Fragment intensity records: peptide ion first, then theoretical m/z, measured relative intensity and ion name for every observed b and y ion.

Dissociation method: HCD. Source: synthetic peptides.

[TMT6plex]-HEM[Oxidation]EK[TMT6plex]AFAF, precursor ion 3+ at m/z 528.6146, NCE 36
```
941.53 4 [y6]
812.49 7 [y5]
772.35 7 [b4]
709.88 7 [b8++]
674.36 37 [b7++]
643.31 11 [b3]
600.83 100 [b6++]
565.31 63 [b5++]
496.27 67 [b2]
386.68 85 [b4++]
367.23 85 [b1]
322.16 78 [b3++]
248.64 41 [b2++]
237.12 33 [y2]
184.12 7 [b1++]
166.09 70 [y1]
```

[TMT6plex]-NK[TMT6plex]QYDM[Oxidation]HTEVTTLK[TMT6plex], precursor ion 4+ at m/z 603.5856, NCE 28
```
1020.61 3 [y7]
919.57 13 [y6]
860.94 4 [b10++]
811.41 5 [b9++]
790.52 24 [y5]
746.88 3 [b8++]
696.36 18 [b7++]
691.46 67 [y4]
679.36 4 [b13+++]
652.86 14 [y9++]
641.66 11 [b12+++]
627.83 15 [b6++]
607.98 25 [b11+++]
590.41 54 [y3]
579.34 6 [y8++]
574.30 89 [b10+++]
554.31 78 [b5++]
541.27 100 [b9+++]
498.26 45 [b8+++]
489.36 44 [y2]
464.58 16 [b7+++]
415.27 3 [b3++]
376.28 55 [y1]
351.24 2 [b2++]
346.23 3 [y4++]
295.71 2 [y3++]
```

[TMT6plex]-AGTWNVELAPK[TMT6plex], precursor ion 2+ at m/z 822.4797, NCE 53
```
987.51 10 [b7]
858.47 13 [b6]
759.40 85 [b5]
645.36 34 [b4]
544.37 8 [y3]
473.33 72 [y2]
459.28 100 [b3]
376.28 52 [y1]
358.23 84 [b2]
301.21 74 [b1]
```

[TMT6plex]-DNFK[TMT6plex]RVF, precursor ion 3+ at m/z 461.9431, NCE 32
```
520.32 100 [y6++]
482.29 51 [b4++]
463.29 25 [y5++]
459.24 43 [b2]
421.26 4 [y3]
389.76 4 [y4++]
345.20 58 [b1]
265.15 7 [y2]
166.09 15 [y1]
```

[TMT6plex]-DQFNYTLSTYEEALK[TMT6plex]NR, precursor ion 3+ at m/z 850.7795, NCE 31
```
1198.59 100 [b8]
1188.61 20 [b16++]
1103.57 20 [y16++]
897.43 20 [b5]
734.37 20 [b4]
480.30 20 [y6++]
415.77 20 [y5++]
345.20 20 [b1]
175.12 20 [y1]
```

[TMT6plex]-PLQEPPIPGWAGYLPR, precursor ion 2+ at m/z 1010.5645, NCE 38
```
1693.91 2 [y15]
1580.82 5 [y14]
1452.76 9 [y13]
1323.72 95 [y12]
1226.67 13 [y11]
1158.67 3 [b9]
1129.62 3 [y10]
1016.53 39 [y9]
1004.60 29 [b7]
919.48 4 [y8]
891.51 3 [b6]
862.46 4 [y7]
794.46 15 [b5]
697.41 100 [b4]
676.38 9 [y6]
662.36 10 [y12++]
605.34 6 [y5]
568.37 91 [b3]
548.32 3 [y4]
508.77 3 [y9++]
440.31 59 [b2]
385.26 7 [y3]
327.22 5 [b1]
272.17 22 [y2]
175.12 11 [y1]
```